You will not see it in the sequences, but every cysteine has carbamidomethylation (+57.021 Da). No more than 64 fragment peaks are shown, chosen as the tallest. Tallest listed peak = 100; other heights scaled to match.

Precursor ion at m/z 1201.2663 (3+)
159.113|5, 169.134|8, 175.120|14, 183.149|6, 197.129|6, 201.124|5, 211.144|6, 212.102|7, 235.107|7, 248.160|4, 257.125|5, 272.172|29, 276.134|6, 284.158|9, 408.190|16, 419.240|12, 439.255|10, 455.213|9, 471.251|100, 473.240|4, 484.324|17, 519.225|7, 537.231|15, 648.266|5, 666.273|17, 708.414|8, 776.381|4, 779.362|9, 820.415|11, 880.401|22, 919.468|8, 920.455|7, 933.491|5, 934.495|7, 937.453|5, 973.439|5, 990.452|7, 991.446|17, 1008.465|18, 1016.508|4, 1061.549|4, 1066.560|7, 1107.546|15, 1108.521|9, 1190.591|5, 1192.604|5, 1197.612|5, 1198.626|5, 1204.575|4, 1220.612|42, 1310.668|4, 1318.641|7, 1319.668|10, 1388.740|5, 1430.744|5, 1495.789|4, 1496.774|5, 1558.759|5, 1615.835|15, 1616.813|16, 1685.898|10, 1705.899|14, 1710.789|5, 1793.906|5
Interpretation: LSSANTSYLLGNLEEISSFQQVLVQTLEECTK
Confidence: probable
Alternatives: none
Molecular formula: C156H253N39O56S
Monoisotopic mass: 3600.7869 Da
Precursor error: -2.7 ppm
Cleavages seen: 13 of 31
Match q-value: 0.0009
Ion assignments: 1220.61 -> y_10 | 880.40 -> y_7 | 1008.47 -> y_8 | 666.27 -> y_5 | 991.45 -> y_8-NH3 | 408.19 -> y_3 | 1107.55 -> y_9 | 537.23 -> y_4 | 1319.67 -> y_11 | 779.36 -> y_6 | 919.47 -> b_9-H2O | 990.45 -> y_8-H2O | 519.23 -> y_4-H2O | 648.27 -> y_5-H2O | 1430.74 -> y_12-NH3 | 1558.76 -> y_13-NH3 | 937.45 -> b_9 | 201.12 -> b_2 | 473.24 -> b_5 | 1204.58 -> b_12-NH3 | 248.16 -> y_2

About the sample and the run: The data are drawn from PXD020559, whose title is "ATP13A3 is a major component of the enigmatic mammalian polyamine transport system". This sample is of Cricetulus griseus origin. Sample conditions: strain: CHO cells; material: cells; extract: membrane fraction. enzyme=trypsin. MS instrument: Q Exactive HF. Fragments with a clear isotope pattern were recalculated as singly charged ions.